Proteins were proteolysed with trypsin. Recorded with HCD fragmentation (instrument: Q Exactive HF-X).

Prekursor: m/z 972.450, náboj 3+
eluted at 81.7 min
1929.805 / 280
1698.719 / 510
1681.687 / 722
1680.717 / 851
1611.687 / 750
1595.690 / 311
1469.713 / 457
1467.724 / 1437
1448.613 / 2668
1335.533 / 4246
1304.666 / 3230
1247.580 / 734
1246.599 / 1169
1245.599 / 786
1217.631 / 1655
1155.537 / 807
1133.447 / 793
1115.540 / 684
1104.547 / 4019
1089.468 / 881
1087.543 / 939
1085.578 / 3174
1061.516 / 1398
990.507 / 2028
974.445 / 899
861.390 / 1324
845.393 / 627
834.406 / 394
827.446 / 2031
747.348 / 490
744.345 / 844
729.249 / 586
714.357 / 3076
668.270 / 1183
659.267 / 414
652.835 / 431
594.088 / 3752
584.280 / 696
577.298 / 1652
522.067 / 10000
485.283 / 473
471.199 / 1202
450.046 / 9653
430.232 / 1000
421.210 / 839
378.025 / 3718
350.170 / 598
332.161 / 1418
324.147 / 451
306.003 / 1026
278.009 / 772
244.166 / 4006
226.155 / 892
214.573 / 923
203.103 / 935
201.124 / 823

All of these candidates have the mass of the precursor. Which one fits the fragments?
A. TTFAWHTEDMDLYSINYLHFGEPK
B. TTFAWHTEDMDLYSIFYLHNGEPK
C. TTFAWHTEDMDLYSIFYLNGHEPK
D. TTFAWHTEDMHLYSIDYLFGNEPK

A

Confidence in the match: 99%
Explained peaks: y2 = 244.17; y4 = 430.23; y5 = 577.30; y6 = 714.36; y7 = 827.45; y8 = 990.51; y9 = 1104.55; y10 = 1217.63; y11 = 1304.67; y11 2+ = 652.84; y12 = 1467.72; b2 = 203.10; b3 = 350.17; b4 = 421.21; b6 = 744.35; b7 = 845.39; b8 = 974.45; b9 = 1089.47; b11 = 1335.53; b11 2+ = 668.27; b12 = 1448.61; b13 = 1611.69; b14 = 1698.72; y2-H2O = 226.16; b3-H2O = 332.16; b11-H2O 2+ = 659.27; b14-H2O = 1680.72; SI internal = 201.12; WH internal = 324.15; HFGE internal = 471.20